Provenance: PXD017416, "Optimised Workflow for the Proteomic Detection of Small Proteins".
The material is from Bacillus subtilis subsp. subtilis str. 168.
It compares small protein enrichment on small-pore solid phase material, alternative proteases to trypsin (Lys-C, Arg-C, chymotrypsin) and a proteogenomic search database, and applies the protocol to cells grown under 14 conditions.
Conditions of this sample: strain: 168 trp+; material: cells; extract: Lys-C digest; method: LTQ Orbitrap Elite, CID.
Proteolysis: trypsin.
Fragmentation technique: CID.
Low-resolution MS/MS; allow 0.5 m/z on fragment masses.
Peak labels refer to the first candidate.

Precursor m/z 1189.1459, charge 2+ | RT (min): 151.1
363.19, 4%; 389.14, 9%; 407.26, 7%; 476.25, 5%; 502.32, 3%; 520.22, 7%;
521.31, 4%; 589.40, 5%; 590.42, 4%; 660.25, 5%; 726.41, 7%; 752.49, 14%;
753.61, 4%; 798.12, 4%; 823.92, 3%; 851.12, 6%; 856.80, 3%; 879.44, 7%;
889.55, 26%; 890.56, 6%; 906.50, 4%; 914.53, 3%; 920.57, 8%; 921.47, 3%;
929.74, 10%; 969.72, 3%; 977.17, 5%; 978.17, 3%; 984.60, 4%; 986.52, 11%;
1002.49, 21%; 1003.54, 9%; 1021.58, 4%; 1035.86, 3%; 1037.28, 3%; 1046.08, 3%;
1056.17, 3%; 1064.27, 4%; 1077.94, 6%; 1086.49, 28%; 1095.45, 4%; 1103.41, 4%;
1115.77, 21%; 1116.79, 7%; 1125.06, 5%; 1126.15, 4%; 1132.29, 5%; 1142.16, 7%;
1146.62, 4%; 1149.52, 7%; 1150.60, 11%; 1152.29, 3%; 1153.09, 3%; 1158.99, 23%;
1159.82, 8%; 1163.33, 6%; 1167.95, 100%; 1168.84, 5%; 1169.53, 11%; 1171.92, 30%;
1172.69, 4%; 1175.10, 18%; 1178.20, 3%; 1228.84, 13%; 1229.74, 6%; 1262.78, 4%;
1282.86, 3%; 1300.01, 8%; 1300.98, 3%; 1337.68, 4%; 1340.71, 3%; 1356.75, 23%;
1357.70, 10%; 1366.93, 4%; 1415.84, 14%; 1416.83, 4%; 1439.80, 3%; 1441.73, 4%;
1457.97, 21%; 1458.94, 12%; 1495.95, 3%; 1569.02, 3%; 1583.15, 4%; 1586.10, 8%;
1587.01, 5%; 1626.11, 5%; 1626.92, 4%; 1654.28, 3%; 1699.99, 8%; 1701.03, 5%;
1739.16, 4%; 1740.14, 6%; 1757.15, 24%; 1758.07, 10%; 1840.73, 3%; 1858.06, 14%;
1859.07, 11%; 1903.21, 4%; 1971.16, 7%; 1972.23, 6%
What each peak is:
ion	m/z
y3 +SEK	363.19
y4 +L	476.25
y5 +L	589.40
y6 +Y	752.49
y7 +H	889.55
y8 +L	1002.49
y9 +L	1115.77
y10 +L	1228.84
y11 +A	1300.01
y12 +G	1356.75
y13 +T	1457.97
y14 +Q	1586.10
y15 +N	1699.99
y16 +G	1757.15
y17 +T	1858.06
y17²⁺	929.74
y18 +L	1971.16
y18²⁺	986.52
y20²⁺ +TV	1086.49
b3 +[Carbamyl]-YTV	407.26
b4 +L	520.22
b8	920.57
b9 +T	1021.58
b11 +GA	1149.52
b12 +L	1262.78
b15 +LLH	1626.11
y8-H2O	984.60
y11-NH3	1282.86
y13-H2O	1439.80
y14-NH3	1569.02
y16-H2O	1739.16
b3-H2O	389.14
b4-H2O	502.32
b6-H2O	660.25
y6 13C	753.61
y7 13C	890.56
b8 13C	921.47
y9 13C	1116.79
y10 13C	1229.74
y11 13C	1300.98
y13 13C	1458.94
y14 13C	1587.01
b15 13C	1626.92
y15 13C	1701.03
y16 13C	1758.07
y17 13C	1859.07
y18 13C	1972.23
Best candidate: [Carbamyl]-YTVLTGNQTGALLLHYLLSEK
Confidence in the match: 80%
Other contenders: none found
Observed mass: 2376.277 Da